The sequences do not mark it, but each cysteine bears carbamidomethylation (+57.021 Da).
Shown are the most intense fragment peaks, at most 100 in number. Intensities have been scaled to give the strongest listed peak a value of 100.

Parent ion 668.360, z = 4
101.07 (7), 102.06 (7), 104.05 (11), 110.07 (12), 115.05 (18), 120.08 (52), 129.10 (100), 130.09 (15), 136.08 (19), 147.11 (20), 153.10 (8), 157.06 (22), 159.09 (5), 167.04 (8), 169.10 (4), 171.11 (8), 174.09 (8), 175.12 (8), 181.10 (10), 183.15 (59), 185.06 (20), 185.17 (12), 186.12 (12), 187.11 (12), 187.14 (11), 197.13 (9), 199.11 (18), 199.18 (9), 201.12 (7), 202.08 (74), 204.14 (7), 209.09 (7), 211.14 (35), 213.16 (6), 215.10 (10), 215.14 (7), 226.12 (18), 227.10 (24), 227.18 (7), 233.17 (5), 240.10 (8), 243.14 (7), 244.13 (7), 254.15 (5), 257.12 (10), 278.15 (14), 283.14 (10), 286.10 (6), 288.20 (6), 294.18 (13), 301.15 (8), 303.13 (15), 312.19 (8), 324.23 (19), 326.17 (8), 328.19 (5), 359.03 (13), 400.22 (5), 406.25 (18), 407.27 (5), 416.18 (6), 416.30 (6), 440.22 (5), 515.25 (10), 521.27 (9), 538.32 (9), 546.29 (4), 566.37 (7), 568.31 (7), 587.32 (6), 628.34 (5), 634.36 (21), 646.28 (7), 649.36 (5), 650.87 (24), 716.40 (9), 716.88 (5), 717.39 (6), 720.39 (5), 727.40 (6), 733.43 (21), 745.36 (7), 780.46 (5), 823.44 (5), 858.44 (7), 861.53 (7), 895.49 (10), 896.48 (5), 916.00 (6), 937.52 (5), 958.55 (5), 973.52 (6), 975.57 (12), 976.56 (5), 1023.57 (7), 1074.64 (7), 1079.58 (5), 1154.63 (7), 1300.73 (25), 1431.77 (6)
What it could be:
  SNTPILVDGKDVMPEVNKVLDKMK (0.99)
Mods: none
Molecular formula: C116H200N30O37S2
Theoretical neutral mass: 2669.4132 Da
Matched intensity: 46%
Backbone bonds with an ion: 17 of 23
Fragment ions: 147.11 [y1], 278.15 [y2], 406.25 [y3], 521.27 [y4], 634.36 [y5], 733.43 [y6], 861.53 [y7], 975.57 [y8], 1074.64 [y9], 1300.73 [y11], 650.87 [y11 2+], 1431.77 [y12], 823.44 [y14 2+], 916.00 [y16 2+], 973.52 [y17 2+], 1079.58 [y19 2+], 202.08 [b2], 303.13 [b3], 717.39 [b20 3+], 129.10 [y1-H2O], 130.09 [y1-NH3], 958.55 [y8-NH3], 185.06 [b2-NH3], 286.10 [b3-NH3], 174.09 [a2], 294.18 [internal-TPI-H2O], 301.15 [internal-DGK], 312.19 [internal-TPI], 324.23 [internal-PIL], 326.17 [internal-PEV], 328.19 [internal-LVD], 416.18 [internal-DGKD], 440.22 [internal-PEVN], 538.32 [internal-PILVD], 568.31 [internal-PEVNK], 102.06 [imm. E], 104.05 [imm. M]

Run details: Species: Homo sapiens. Recorded for this sample: material: peripheral blood mononuclear cells; treatment: inflammatory stimulation; extract: cytoplasmic protein fraction; method: Q Exactive, shotgun LC-MS/MS. Proteins were proteolysed with trypsin. For these spectra the fragmentation method was HCD.